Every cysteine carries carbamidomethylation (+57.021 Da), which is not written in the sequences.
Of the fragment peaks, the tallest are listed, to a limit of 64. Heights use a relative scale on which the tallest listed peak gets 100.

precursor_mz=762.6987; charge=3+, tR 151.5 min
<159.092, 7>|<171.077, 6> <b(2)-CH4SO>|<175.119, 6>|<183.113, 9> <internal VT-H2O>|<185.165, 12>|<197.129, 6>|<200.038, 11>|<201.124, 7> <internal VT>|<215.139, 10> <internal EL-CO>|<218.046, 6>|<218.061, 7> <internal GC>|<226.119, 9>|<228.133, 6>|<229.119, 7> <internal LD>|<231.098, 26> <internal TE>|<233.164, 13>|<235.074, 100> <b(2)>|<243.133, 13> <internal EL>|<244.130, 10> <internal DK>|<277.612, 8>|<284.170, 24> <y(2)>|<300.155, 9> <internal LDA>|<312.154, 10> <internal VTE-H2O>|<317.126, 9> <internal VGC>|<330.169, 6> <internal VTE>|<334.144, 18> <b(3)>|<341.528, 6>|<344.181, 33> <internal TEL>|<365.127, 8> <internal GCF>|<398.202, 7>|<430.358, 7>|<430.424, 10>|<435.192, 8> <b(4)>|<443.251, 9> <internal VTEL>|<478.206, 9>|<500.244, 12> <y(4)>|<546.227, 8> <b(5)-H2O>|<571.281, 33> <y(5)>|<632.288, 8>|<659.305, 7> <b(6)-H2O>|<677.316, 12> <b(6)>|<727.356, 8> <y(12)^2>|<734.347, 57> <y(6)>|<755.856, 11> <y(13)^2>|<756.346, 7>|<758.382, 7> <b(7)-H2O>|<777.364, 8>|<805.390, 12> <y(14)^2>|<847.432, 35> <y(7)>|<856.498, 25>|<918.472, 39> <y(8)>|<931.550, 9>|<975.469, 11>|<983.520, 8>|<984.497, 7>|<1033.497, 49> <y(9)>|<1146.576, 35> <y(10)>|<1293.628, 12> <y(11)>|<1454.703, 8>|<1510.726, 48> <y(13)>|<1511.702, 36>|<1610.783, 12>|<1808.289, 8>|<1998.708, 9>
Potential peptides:
#1 SM[Oxidation]VTELVGCFLDALYATDKH, probability 0.99
Modified residues: oxidation on M2; Chemical formula: C100H156N24O33S2; Calculated monoisotopic mass: 2285.0708 Da; Precursor error: +1.5 ppm; Matched intensity: 72%; Bond coverage: 15 of 19; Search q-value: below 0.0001; Species: Mytilus edulis; Precursor neutral mass: 2285.074 Da; Order not shown by the fragments: S1-M2, E5-L6, T17-D18, K19-H20

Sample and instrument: Organism of origin: Mytilus edulis. Sample details: material: digestive gland mitochondria; extract: phosphoprotein enrichment; treatment: hypoxia-reoxygenation (10 min anoxia, 15 min reoxygenation). Cleaved with trypsin. Acquisition was done on Q Exactive.